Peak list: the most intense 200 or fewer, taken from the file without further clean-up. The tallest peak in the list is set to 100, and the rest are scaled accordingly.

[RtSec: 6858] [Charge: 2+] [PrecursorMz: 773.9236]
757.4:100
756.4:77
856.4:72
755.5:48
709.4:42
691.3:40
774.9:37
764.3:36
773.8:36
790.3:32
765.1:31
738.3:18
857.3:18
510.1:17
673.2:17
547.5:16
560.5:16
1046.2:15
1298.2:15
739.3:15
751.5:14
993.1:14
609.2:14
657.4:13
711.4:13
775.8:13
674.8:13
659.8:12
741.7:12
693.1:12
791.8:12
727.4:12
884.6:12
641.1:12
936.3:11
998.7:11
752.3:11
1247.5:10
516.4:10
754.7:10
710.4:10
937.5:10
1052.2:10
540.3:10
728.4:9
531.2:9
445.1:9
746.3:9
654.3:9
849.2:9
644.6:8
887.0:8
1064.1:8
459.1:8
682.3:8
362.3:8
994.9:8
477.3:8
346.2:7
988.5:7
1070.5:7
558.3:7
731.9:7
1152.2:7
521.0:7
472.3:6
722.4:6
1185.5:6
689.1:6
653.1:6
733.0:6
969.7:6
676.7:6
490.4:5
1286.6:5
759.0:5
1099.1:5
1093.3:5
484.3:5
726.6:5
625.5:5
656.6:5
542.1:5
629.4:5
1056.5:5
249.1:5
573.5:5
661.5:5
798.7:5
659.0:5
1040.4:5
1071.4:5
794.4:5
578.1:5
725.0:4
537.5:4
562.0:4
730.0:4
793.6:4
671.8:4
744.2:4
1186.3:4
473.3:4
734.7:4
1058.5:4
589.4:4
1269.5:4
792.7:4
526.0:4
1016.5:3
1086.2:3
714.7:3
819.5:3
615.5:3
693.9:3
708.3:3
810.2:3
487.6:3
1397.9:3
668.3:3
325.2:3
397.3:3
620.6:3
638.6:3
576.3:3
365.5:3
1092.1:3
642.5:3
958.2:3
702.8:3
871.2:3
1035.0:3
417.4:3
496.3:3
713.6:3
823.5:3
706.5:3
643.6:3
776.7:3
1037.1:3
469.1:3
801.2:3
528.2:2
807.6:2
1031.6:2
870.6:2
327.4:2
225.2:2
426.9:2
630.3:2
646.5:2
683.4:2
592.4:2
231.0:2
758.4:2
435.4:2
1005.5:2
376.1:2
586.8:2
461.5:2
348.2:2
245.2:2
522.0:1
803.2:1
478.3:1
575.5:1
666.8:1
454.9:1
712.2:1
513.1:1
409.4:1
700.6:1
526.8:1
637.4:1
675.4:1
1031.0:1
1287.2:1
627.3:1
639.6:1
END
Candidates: {"TM[Oxidation]LDTLVPAVETLK": "very strong, 99%"}
Chemical formula: C68H119N15O23S
Theoretical neutral mass: 1545.8324 Da
Precursor error: +0.2 ppm
Taxon: Eubacterium maltosivorans
Measured neutral mass: 1545.833 Da
Residues the ladder does not order: T1-M2, D4-T5, P8-A9, V10-K14
Marked peaks:
- y5, 589.4
- y7 +PA, 757.4
- y8 +V, 856.4
- y11 +DTL, 1185.5
- b2 +TM[Oxidation], 249.1
- b5 +LDT, 578.1
- b6 +L, 691.3
- b7 +V, 790.3
- b2-H2O, 231.0
- b4-H2O, 459.1
- b6-H2O, 673.2
- y7 13C, 758.4
- y8 13C, 857.3

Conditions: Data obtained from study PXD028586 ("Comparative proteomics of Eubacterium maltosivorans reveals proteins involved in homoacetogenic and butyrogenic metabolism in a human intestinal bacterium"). Material from Eubacterium maltosivorans was analysed. Experimental condition: material: cells; time: late exponential phase. Digestion enzyme: trypsin. Setup: LTQ Orbitrap, CID. MS2 resolution: low (0.5 m/z tolerance).